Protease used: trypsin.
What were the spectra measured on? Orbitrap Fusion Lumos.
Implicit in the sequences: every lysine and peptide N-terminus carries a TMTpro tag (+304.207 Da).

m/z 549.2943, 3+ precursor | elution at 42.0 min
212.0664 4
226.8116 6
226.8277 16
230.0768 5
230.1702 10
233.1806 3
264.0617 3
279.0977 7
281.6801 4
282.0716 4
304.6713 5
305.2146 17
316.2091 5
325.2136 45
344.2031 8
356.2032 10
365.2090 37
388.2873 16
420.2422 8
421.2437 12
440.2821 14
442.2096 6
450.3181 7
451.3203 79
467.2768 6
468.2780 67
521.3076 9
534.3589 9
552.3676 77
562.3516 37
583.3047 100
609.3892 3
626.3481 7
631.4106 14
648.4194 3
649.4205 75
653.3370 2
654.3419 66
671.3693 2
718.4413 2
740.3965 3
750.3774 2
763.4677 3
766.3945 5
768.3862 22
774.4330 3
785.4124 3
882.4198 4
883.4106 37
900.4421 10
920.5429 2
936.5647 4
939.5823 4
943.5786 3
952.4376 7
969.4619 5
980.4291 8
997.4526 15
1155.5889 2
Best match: YN(deam)ANDNPTK
Estimated probability: 99%
Elemental formula: C59[13C]14H114N14[15N]4O24
Monoisotopic mass: 1644.8604 Da
Matched intensity: 70%
Bond coverage: 8 of 8
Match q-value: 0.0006
Order taken from the database: none
Peak identities: 583.3047 b2; 451.3203 y1; 552.3676 y2; 649.4205 y3; 468.2780 b1; 654.3419 b3; 325.2136 y3(2+); 883.4106 b5; 768.3862 b4; 305.2146 whole tag; 997.4526 b6; 440.2821 a1; 631.4106 y3-H2O; 534.3589 y2-H2O; 980.4291 b6-NH3; 626.3481 a3; 230.0768 int ND; 316.2091 y3-H2O(2+); 969.4619 a6; 763.4677 y4; 750.3774 b4-H2O